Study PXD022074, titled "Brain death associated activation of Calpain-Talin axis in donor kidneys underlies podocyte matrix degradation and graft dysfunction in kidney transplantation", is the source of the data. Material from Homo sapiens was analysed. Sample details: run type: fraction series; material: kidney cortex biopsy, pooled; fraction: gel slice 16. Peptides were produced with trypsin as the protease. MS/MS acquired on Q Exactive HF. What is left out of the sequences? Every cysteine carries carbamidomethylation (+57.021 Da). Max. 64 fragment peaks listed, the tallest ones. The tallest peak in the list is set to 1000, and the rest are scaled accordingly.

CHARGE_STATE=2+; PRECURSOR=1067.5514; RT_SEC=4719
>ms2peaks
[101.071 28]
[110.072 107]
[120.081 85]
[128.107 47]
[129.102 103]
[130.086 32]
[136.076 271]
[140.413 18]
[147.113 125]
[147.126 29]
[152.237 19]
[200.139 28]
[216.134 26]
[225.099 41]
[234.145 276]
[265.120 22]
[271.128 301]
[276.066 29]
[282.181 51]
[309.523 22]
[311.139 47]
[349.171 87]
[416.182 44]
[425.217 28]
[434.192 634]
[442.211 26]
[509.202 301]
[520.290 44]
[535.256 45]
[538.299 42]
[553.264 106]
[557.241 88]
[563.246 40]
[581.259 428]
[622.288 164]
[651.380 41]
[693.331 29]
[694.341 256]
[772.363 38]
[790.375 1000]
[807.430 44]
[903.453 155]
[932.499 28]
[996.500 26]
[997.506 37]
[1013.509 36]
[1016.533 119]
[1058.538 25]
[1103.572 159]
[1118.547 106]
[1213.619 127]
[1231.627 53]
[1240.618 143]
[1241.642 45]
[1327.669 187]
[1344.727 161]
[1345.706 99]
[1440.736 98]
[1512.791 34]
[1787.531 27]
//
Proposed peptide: (+42.01)-LDYFLLSHSLLPALCDSK
Assignment confidence: 0.90
Other possibilities: none found
Chemical formula: C98H152N22O29S
Explained intensity: 92%
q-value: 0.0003
Source protein: DNA repair nuclease/redox regulator APEX1 (APEX1, P27695)
Position in protein: 282-299
Species: Homo sapiens
Neutral mass: 2133.088 Da
Explained peaks: imm H at 110.07 | imm F at 120.08 | a1 at 128.11 | y1-18 at 129.10 | y1-17 at 130.09 | imm Y at 136.08 | y1 at 147.11 | y2-18 at 216.13 | int. SH at 225.10 | y2 at 234.15 | b2 at 271.13 | int. CD at 276.07 | int. LPA at 282.18 | int. YF at 311.14 | y3 at 349.17 | b3-18 at 416.18 | int. LSHS at 425.22 | b3 at 434.19 | int. PALC at 442.21 | y4 at 509.20 | a4 at 553.26 | int. PALCD at 557.24 | b4-18 at 563.25 | b4 at 581.26 | y5 at 622.29 | y6 at 693.33 | b5 at 694.34 | y7-18 at 772.36 | y7 at 790.38 | b6 at 807.43 | y8 at 903.45 | y16^2 at 932.50 | b8-18 at 1013.51 | y9 at 1016.53 | parent-18^2 at 1058.54 | y10 at 1103.57 | b9 at 1118.55 | b10-18 at 1213.62 | b10 at 1231.63 | y11 at 1240.62 | y12 at 1327.67 | b11 at 1344.73 | y13 at 1440.74 | b13 at 1512.79